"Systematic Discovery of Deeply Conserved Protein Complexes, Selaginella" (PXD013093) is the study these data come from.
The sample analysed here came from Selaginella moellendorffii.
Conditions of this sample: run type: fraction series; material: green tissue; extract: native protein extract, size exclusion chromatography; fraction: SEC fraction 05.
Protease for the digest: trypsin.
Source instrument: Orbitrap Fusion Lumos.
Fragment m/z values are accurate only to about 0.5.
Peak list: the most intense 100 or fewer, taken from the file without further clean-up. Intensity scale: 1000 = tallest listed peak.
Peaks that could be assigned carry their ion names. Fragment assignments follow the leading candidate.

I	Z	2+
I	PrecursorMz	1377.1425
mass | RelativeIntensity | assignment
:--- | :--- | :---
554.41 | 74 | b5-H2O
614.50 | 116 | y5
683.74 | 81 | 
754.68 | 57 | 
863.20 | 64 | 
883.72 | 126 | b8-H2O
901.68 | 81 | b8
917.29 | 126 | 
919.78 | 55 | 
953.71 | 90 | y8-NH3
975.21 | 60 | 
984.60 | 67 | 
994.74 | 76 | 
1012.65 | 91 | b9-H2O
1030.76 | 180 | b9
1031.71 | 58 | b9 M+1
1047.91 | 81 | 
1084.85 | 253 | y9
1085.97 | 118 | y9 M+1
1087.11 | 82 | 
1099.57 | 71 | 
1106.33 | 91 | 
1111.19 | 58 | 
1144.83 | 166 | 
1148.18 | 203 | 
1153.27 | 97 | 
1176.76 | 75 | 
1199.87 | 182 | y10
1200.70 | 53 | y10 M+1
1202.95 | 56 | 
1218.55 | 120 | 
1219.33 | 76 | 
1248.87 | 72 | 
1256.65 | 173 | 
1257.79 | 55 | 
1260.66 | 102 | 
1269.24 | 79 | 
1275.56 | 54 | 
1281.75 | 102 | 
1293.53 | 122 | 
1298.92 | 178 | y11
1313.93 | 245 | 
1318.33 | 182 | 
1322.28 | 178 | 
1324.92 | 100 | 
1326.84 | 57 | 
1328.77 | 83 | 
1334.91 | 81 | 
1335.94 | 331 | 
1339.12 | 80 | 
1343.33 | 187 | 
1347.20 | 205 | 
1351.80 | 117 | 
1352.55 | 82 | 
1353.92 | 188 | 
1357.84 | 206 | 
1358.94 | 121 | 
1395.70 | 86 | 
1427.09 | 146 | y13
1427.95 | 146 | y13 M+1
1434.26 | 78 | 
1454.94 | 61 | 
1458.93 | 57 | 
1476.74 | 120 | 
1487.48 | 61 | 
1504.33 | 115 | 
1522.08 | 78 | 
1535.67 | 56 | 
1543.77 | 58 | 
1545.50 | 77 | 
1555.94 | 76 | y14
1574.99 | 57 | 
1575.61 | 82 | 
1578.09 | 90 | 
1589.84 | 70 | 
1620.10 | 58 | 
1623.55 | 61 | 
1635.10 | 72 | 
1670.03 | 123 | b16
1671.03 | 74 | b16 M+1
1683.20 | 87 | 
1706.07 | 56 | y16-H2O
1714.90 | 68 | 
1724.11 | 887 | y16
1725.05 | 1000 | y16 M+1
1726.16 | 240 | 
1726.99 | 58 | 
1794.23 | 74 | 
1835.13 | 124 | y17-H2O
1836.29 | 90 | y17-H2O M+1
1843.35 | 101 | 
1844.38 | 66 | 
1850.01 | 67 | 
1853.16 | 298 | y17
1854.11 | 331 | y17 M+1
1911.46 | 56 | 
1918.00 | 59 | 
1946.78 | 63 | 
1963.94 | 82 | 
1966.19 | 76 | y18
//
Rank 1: EIEAEESIEPAEGAVDNQVENVEPR (fairly confident)
Modified residues: none | Chemical formula: C114H181N31O48 | From protein: Uncharacterized protein (SELMODRAFT_444278, D8S8M4) | Observed mass: 2752.270 Da